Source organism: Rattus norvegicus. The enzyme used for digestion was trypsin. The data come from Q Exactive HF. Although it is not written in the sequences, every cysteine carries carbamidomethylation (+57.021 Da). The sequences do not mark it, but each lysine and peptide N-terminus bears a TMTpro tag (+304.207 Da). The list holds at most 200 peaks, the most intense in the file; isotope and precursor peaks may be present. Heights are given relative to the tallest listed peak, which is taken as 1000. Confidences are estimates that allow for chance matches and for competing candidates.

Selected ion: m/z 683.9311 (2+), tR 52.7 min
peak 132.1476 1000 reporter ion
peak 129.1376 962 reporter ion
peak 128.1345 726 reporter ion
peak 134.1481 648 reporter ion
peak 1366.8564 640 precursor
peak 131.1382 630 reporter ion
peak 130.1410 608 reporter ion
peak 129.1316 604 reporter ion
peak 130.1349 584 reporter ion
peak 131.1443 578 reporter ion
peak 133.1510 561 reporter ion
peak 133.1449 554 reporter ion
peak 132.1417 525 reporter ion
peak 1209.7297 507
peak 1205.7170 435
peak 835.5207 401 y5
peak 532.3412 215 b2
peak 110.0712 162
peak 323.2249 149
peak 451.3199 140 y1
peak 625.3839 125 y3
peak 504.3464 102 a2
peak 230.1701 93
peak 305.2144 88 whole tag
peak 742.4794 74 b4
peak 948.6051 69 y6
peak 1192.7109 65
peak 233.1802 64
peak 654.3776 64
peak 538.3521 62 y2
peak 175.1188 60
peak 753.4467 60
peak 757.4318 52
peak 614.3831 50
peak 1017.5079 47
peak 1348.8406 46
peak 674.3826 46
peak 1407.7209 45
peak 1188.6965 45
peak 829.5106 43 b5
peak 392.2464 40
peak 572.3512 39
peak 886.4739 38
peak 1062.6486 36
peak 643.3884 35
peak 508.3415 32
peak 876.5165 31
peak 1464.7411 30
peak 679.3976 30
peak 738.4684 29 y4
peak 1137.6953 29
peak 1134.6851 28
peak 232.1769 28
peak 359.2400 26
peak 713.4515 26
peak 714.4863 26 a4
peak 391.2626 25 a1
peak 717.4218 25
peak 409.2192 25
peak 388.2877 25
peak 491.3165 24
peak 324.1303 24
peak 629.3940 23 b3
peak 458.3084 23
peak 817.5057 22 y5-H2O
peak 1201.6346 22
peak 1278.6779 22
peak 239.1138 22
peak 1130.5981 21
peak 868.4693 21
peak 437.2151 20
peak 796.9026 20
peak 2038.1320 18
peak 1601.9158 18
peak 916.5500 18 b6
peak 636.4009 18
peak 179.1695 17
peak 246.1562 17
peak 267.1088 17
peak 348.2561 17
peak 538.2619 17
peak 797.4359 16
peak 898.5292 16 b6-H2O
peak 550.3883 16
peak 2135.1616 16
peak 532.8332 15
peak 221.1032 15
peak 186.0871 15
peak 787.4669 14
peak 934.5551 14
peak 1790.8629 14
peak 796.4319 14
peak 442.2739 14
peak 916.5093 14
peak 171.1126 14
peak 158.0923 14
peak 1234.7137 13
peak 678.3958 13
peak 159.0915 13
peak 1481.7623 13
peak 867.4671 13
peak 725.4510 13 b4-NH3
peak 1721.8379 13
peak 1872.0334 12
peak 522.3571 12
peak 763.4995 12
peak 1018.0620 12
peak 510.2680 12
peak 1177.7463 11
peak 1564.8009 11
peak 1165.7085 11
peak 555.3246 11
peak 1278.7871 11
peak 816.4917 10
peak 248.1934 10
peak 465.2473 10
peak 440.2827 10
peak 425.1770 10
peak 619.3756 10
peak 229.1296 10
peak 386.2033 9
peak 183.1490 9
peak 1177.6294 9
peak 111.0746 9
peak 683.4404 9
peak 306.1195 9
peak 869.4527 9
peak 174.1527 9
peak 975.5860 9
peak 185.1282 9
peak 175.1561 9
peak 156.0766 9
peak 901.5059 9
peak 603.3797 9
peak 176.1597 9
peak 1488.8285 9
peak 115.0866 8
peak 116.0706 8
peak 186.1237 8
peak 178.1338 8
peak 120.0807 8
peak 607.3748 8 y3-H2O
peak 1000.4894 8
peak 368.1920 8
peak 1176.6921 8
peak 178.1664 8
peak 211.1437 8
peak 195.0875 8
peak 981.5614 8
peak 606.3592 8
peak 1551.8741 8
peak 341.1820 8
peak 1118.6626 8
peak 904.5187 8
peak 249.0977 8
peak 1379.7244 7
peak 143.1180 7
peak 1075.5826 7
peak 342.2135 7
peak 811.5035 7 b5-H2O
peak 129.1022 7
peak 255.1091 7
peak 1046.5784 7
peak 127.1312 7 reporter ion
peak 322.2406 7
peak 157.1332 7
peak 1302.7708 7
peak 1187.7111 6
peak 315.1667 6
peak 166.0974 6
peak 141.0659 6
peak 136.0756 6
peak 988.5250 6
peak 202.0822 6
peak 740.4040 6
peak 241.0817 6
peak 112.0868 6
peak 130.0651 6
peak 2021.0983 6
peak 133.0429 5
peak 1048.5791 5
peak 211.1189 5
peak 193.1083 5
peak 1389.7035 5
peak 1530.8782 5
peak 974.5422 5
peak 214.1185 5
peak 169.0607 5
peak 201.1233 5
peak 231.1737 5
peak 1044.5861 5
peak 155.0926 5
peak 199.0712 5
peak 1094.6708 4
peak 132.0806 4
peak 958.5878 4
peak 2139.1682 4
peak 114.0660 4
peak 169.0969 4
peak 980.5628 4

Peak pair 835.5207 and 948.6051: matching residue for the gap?
The residue mass of leucine or isoleucine (L/I) is 113.0841, which matches the gap of 113.0844.

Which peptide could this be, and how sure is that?
1. NLPLSSK (99%)

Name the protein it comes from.
Zinc finger protein 532 (Zfp532, A0A0G2JZQ5), residues 1025 to 1031; number of other genes with the same peptide: 2.